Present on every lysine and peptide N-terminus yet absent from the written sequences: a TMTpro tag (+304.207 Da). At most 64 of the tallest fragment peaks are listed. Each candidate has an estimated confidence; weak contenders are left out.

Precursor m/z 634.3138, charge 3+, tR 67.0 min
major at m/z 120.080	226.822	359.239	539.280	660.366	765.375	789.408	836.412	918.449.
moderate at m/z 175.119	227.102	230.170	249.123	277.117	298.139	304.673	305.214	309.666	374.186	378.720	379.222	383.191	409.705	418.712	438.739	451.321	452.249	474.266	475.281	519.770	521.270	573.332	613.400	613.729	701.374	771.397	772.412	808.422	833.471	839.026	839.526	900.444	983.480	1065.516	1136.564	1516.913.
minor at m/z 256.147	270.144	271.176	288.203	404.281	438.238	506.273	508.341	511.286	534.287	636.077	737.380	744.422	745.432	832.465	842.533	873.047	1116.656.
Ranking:
1) M[+15.9949]SPEAFEESVDAIR - very high, 99%
Modified residues: oxidation on M1
Share of listed intensity explained: 71%
Backbone bonds with an ion: 12 of 13
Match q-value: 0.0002
Fragment annotation: 175.119 [y1] | 288.203 [y2] | 359.239 [y3] | 474.266 [y4] | 573.332 [y5] | 660.366 [y6] | 789.408 [y7] | 918.449 [y8] | 1065.516 [y9] | 1136.564 [y10] | 452.249 [b1] | 539.280 [b2] | 765.375 [b4] | 836.412 [b5] | 983.480 [b6] | 271.176 [y2-NH3] | 771.397 [y7-H2O] | 900.444 [y8-H2O] | 475.281 [b2-CH4SO] | 521.270 [b2-H2O] | 701.374 [b4-CH4SO] | 772.412 [b5-CH4SO] | 511.286 [a2] | 737.380 [a4] | 808.422 [a5] | 227.102 [internal PE] | 249.123 [internal FE-CO] | 277.117 [internal FE] | 298.139 [internal PEA] | 120.080 [imm(F)] | 305.214 [intact tag]

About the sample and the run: Proteolytic enzyme: trypsin. MS instrument: Orbitrap Fusion Lumos.